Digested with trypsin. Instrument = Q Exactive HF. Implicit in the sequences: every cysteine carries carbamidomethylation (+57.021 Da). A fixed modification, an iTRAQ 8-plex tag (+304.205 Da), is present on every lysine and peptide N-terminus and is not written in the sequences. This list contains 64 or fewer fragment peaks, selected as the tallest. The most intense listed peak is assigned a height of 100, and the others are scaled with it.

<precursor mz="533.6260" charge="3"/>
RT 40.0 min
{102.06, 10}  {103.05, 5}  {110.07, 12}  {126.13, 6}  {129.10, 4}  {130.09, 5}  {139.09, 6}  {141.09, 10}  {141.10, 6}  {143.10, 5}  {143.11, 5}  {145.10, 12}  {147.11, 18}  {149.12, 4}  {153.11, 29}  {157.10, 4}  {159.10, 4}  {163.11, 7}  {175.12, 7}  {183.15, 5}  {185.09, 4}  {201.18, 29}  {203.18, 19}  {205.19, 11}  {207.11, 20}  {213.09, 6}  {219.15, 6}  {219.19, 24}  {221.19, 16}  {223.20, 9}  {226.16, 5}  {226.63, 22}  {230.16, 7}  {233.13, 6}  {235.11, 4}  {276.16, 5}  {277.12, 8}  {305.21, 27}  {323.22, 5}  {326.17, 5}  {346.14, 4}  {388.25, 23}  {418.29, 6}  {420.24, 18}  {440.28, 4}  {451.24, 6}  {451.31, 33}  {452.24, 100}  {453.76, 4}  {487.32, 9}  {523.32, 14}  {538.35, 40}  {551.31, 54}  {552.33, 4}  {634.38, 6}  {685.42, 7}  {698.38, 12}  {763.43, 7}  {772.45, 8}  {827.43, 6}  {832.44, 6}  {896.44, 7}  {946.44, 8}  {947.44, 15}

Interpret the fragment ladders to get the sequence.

From precursor m/z 533.6260 and charge 3+, the neutral mass comes to 1597.856 Da.

The y-ion series, read from the C-terminus, with a start of 19.018 (water plus a proton):
y1 451.31: +432.29 = K(+304.21)
y2 538.35: +87.04 = S
y3 685.42: +147.07 = F
y4 772.45: +87.03 = S
Gap between the last y ion and the whole peptide (MH+): 826.41 = a gap of unknown composition

The b series is read from the N-terminus and starts from a proton (1.007):
b1 452.24: +451.23 = M(+15.99) with the terminal +304.21
b2 551.31: +99.07 = V
b3 698.38: +147.07 = F
b4 827.43: +129.05 = E

The spectrum matches M[+15.9949]VFESFSK, whose calculated mass is 1597.864 Da.

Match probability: 99%
Peaks accounted for: 102.06: imm E, 226.16: y1++, 305.21: cleaved tag, 451.24: y5++, 451.31: y1, 452.24: b1, 487.32: b2-CH4SO, 523.32: a2, 538.35: y2, 551.31: b2, 634.38: b3-CH4SO, 685.42: y3, 698.38: b3, 763.43: b4-CH4SO, 772.45: y4, 827.43: b4, 896.44: b5-H2O